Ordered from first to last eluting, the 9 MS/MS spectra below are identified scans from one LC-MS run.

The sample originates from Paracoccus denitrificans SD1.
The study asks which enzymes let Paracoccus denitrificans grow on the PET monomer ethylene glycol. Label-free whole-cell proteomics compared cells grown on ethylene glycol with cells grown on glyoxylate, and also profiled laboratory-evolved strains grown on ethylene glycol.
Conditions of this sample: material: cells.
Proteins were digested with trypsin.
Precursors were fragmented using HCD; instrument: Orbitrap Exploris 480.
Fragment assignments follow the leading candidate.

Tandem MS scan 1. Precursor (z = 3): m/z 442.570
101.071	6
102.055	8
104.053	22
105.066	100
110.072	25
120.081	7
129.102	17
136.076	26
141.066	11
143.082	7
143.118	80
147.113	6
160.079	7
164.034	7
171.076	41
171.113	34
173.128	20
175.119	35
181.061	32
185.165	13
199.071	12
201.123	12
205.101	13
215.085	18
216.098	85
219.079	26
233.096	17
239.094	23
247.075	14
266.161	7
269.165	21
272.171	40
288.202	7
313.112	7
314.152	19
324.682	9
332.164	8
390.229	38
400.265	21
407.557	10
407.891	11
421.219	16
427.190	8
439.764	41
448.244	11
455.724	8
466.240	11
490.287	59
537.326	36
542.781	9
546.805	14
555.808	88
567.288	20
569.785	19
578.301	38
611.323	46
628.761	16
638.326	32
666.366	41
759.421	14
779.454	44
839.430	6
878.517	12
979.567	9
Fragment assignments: y1 at 175.12, y2 at 272.17, y3 at 400.27, y4 at 537.33, y4++ at 269.17, y5 at 666.37, y6 at 779.45, y6++ at 390.23, y7 at 878.52, y7++ at 439.76, y8 at 979.57, y8++ at 490.29, y9++ at 555.81, b2 at 216.10, y5-H2O++ at 324.68, y9-H2O++ at 546.81, y10-NH3++ at 611.32, b2-NH3 at 199.07, b10-H2O++ at 567.29, internal TV-CO at 173.13, internal TV at 201.12, internal MT-CO at 205.10, internal MT-H2O at 215.09, internal MT at 233.10, internal HK at 266.16, internal MTV-H2O at 314.15, internal MTV at 332.16, Q immonium at 101.07, E immonium at 102.06, M immonium at 104.05, H immonium at 110.07
Peptide call: SQMTVLEHKPR - 99%
Chemical formula: C56H96N18O17S; Bonds covered: 9 of 10; From protein: Reverse transcriptase domain-containing protein (Pden_0447, A1AZ67); Order not fixed by the main ion series: S1-Q2

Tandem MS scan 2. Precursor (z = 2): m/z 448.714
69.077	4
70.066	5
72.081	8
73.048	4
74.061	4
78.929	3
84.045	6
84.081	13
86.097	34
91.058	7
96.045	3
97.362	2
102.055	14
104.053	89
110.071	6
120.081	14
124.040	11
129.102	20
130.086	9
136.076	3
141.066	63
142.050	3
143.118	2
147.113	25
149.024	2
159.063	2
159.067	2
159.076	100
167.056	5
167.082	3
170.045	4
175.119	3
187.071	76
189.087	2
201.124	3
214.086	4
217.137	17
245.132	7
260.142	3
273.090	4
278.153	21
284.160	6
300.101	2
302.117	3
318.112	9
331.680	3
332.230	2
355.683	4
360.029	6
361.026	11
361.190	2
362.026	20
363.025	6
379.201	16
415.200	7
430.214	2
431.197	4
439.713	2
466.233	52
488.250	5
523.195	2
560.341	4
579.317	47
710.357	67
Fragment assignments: y1 at 147.11, y2 at 278.15, y3 at 379.20, y4 at 466.23, y5 at 579.32, y6 at 710.36, y6++ at 355.68, b2 at 187.07, b3 at 318.11, b4 at 431.20, y1-H2O at 129.10, y1-NH3 at 130.09, y2-H2O at 260.14, y3-H2O at 361.19, b3-H2O at 300.10, a2 at 159.08, precursor-H2O++ at 439.71, internal ST at 189.09, internal LS at 201.12, internal ML-CO at 217.14, internal ML at 245.13, T immonium at 74.06, E-H2O immonium at 84.05, K-NH3 immonium at 84.08, L/I immonium at 86.10, E immonium at 102.06, M immonium at 104.05
Peptide call: GEMLSTMK - 99%
Chemical formula: C36H65N9O13S2; Bonds covered: 6 of 7; From protein: Glutamine synthetase (Pden_4462, A1BAI2); Order not fixed by the main ion series: G1-E2

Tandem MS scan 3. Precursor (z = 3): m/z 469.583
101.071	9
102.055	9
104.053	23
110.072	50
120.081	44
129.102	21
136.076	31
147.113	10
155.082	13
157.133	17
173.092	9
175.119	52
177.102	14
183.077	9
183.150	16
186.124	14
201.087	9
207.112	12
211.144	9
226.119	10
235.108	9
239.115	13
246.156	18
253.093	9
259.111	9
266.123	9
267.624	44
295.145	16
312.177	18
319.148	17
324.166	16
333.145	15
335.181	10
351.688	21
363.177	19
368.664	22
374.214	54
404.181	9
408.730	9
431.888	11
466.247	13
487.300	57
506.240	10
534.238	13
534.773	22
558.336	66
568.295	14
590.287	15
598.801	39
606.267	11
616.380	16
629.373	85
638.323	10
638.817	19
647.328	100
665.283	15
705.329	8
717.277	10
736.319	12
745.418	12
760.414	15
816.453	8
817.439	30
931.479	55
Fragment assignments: y1 at 175.12, y2 at 246.16, y3 at 374.21, y4 at 487.30, y5 at 558.34, y6 at 629.37, y7 at 760.41, y8 at 817.44, y9 at 931.48, y9++ at 466.25, y10++ at 534.77, y12++ at 598.80, y13+++ at 431.89, b2 at 211.14, b7 at 647.33, b7++ at 324.17, y12-NH3++ at 590.29, y13-NH3++ at 638.82, a2 at 183.15, internal PG at 155.08, internal PGA at 226.12, internal GAH at 266.12, internal PGAH at 363.18, internal PGAHNG at 534.24, Q immonium at 101.07, M immonium at 104.05, H immonium at 110.07
Peptide call: LPGAHNGMAALQAR - 99%
Chemical formula: C59H99N21O17S; Bonds covered: 12 of 13; From protein: Methylisocitrate lyase (Pden_1346, A1B1Q6); Order not fixed by the main ion series: G3-A4

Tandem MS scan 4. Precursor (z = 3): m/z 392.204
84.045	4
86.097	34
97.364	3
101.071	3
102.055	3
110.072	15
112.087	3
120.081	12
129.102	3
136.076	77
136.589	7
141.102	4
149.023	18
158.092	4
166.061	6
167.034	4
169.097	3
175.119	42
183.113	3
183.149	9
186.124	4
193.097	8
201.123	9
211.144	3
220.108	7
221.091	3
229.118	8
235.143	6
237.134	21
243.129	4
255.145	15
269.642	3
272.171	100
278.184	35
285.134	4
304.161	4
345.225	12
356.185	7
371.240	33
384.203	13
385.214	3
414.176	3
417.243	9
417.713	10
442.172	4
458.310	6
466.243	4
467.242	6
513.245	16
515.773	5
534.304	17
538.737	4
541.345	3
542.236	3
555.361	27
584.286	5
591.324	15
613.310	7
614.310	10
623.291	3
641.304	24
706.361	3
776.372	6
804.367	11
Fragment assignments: y1 at 175.12, y2 at 272.17, y2++ at 136.59, y3 at 371.24, y3++ at 186.12, y4 at 534.30, y5 at 591.32, b2 at 237.13, b3 at 384.20, b4 at 513.25, b5 at 584.29, b6 at 641.30, b7 at 804.37, y1-NH3 at 158.09, y2-NH3 at 255.15, b6-H2O at 623.29, a6 at 613.31, a7 at 776.37, internal GY-CO at 193.10, internal GY at 221.09, internal HF at 285.13, internal HFE at 414.18, E-H2O immonium at 84.05, E immonium at 102.06, H immonium at 110.07, R-NH3 immonium at 112.09, F immonium at 120.08, Y immonium at 136.08
Peptide call: VHFEAGYVPR - 99%
Chemical formula: C55H79N15O14; Bonds covered: 8 of 9; From protein: 2-octaprenylphenol hydroxylase (Pden_4510, A1BAN0); Order not fixed by the main ion series: V1-H2

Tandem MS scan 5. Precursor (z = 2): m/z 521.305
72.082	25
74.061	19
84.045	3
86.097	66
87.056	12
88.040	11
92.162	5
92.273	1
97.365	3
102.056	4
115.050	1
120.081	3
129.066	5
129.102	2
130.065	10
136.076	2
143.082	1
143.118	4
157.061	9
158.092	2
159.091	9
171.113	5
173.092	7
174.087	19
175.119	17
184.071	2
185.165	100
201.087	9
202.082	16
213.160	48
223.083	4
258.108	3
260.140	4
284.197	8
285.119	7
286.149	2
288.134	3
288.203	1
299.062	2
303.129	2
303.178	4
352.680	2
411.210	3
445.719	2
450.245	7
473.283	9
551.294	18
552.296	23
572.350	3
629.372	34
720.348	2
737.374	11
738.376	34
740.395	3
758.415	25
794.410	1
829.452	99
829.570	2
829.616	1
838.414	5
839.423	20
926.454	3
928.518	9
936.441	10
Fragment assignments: y1 at 175.12, y2 at 288.20, y4 at 473.28, y5 at 572.35, y6 at 629.37, y7 at 758.42, y8 at 829.45, y9 at 928.52, b2 at 213.16, b3 at 284.20, y1-NH3 at 158.09, a2 at 185.17, internal VA-CO at 143.12, internal VA at 171.11, internal AE-CO at 173.09, internal AE at 201.09, internal AEG at 258.11, V immonium at 72.08, E-H2O immonium at 84.05, L/I immonium at 86.10, N immonium at 87.06, E immonium at 102.06
Peptide call: LVAEGVNALR - 99%
Chemical formula: C45H80N14O14; Bonds covered: 8 of 9; From protein: FeS assembly ATPase SufC (Pden_3966, A1B938); Order not fixed by the main ion series: N7-A8
Another precursor seems to contribute: NSTWTFQR, charge 2, m/z 520.25; its peaks: b2 at 202.08, b3 at 303.13, y2 at 303.18, y3 at 450.25, y4 at 551.29, y5 at 737.37, y6 at 838.41

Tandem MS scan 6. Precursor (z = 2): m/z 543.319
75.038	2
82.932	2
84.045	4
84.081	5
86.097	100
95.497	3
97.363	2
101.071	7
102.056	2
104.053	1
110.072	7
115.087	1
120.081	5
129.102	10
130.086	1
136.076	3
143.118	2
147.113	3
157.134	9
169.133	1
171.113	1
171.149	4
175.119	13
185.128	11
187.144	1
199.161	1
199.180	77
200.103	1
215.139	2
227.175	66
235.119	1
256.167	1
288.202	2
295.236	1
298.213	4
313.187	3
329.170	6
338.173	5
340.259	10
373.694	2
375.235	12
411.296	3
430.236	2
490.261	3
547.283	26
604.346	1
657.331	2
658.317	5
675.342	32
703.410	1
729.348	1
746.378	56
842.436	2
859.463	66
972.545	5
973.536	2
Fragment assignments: y1 at 175.12, y2 at 288.20, y3 at 375.24, y4 at 490.26, y5 at 547.28, y6 at 675.34, y6++ at 338.17, y7 at 746.38, y7++ at 373.69, y8 at 859.46, y8++ at 430.24, y9 at 972.55, b2 at 227.18, b3 at 340.26, b4 at 411.30, y6-H2O at 657.33, y6-NH3 at 658.32, y6-H2O++ at 329.17, y7-NH3 at 729.35, y8-NH3 at 842.44, a2 at 199.18, internal LA-CO at 157.13, internal LA at 185.13, internal AQ at 200.10, internal LLA at 298.21, internal LAQ at 313.19, Q-NH3 immonium at 84.05, L/I immonium at 86.10, Q immonium at 101.07
Peptide call: LLLAQGDSIR - 99%
Chemical formula: C47H84N14O15; Bonds covered: 9 of 9; From protein: S-adenosylmethionine:tRNA ribosyltransferase-isomerase (queA, A1AZN2); Order not fixed by the main ion series: none

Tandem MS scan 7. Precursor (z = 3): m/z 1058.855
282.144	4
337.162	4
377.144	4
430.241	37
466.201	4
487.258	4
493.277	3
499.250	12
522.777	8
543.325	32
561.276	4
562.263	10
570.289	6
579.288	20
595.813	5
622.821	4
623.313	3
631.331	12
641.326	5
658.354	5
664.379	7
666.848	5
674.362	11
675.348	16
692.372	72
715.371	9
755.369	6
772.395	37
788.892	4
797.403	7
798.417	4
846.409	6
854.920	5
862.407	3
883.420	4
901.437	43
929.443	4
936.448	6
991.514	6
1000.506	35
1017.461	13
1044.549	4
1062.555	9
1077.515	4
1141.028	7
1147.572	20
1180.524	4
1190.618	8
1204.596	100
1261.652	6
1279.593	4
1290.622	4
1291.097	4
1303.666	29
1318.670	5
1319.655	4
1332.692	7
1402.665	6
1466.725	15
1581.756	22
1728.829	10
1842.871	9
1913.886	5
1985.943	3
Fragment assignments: y4 at 430.24, y5 at 543.33, y6 at 658.35, y7 at 715.37, y8 at 772.40, y9 at 901.44, y10 at 1000.51, y11 at 1147.57, y12 at 1204.60, y13 at 1303.67, y14 at 1466.73, y15 at 1581.76, y16 at 1728.83, y17 at 1842.87, y18 at 1913.89, b3 at 337.16, b4 at 466.20, b5 at 579.29, b6 at 692.37, b9 at 991.51, b10 at 1062.56, b11 at 1190.62, b11++ at 595.81, b12 at 1261.65, b12++ at 631.33, b13 at 1332.69, b13++ at 666.85, b15++ at 797.40, b16++ at 854.92, b17++ at 936.45, y6-NH3 at 641.33, y8-NH3 at 755.37, y9-H2O at 883.42, b5-H2O at 561.28, b5-NH3 at 562.26, b6-H2O at 674.36, b6-NH3 at 675.35, b9-H2O++ at 487.26, b10-H2O at 1044.55, b10-H2O++ at 522.78, b12-NH3++ at 622.82, b15-NH3++ at 788.89, b16-NH3++ at 846.41, a6 at 664.38, internal NFD at 377.14, internal HELI at 493.28, internal PTTAQ at 499.25, internal PTTAQA at 570.29
Peptide call: QAHELIPTTAQAANFDYVGFVEGGDLPSAR - 99%
Chemical formula: C141H212N38O46; Bonds covered: 22 of 29; From protein: Phosphate acyltransferase (plsX, A1B363); Order not fixed by the main ion series: Q1-H3, P7-T9, P27-R30

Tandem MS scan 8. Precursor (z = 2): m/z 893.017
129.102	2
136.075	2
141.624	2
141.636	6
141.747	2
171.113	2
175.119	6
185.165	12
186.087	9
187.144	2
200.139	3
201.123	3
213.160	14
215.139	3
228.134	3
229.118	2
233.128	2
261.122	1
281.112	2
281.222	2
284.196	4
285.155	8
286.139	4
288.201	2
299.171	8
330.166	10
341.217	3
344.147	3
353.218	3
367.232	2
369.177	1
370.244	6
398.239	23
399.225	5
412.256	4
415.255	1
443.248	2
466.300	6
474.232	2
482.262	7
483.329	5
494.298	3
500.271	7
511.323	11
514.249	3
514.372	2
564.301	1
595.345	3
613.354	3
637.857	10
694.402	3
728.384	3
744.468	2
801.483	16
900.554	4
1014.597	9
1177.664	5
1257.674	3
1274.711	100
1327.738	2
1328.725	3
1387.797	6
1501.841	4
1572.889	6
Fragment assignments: y1 at 175.12, y2 at 288.20, y4 at 514.37, y6 at 744.47, y7 at 801.48, y8 at 900.55, y9 at 1014.60, y10 at 1177.66, y11 at 1274.71, y11++ at 637.86, y12 at 1387.80, y12++ at 694.40, y13 at 1501.84, y14 at 1572.89, b2 at 213.16, b3 at 284.20, b4 at 398.24, b5 at 511.32, y11-NH3 at 1257.67, b5-NH3 at 494.30, a2 at 185.17, a4 at 370.24, a5 at 483.33, internal VA at 171.11, internal AN at 186.09, internal NL-CO at 200.14, internal NL at 228.13, internal PY-CO at 233.13, internal PY at 261.12, internal VAN at 285.16, internal ANL at 299.17, internal PYNV at 474.23, Y immonium at 136.08
Peptide call: IVANLPYNVGTELLIR - 99%
Chemical formula: C82H137N21O23; Bonds covered: 12 of 15; From protein: Ribosomal RNA small subunit methyltransferase A (rsmA, A1B0G4); Order not fixed by the main ion series: I1-V2, T11-E12

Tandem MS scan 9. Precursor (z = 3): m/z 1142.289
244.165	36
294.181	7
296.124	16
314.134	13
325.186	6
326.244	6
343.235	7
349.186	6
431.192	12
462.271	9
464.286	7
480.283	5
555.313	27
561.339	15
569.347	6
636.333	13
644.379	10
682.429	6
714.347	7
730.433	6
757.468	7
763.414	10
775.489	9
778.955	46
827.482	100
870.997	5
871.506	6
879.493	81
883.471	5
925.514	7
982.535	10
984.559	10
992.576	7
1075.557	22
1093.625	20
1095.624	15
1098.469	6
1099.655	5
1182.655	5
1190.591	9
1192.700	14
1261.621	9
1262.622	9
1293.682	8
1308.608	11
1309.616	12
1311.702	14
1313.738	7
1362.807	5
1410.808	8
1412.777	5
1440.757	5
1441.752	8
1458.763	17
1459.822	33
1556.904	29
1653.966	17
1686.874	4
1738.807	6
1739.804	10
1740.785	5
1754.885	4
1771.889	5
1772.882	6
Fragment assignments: y2 at 244.17, y3 at 343.24, y5 at 555.31, y8 at 879.49, y9 at 992.58, y10 at 1093.63, y11 at 1192.70, y13 at 1362.81, y14++ at 730.43, y15 at 1556.90, y15++ at 778.96, y16 at 1653.97, y16++ at 827.48, y17++ at 871.00, b3 at 326.24, b5 at 569.35, b6 at 682.43, b8 at 925.51, b9 at 982.54, b10 at 1095.62, b11 at 1182.66, b12 at 1311.70, b13 at 1458.76, b16 at 1771.89, b12-H2O at 1293.68, b13-H2O at 1440.76, internal PES-H2O at 296.12, internal PES at 314.13, internal IPN at 325.19, internal PPPG at 349.19, internal PPPGL at 462.27, internal PPGLV at 464.29, internal PPPGLV at 561.34, internal PNLPDV at 636.33, y17++ 13C at 871.51, b13-H2O 13C at 1441.75, b16 13C at 1772.88
Peptide call: LVLWGLDQGLSEFPESPPPGLVTIPNLPDVPK - 99%
Chemical formula: C161H250N36O46; Bonds covered: 21 of 31; From protein: Helicase domain protein (Pden_1828, A1B331); Order not fixed by the main ion series: L1-L3, W4-G5, D7-Q8, P14-E15, G20-L21, P25-L27, P28-D29, P31-K32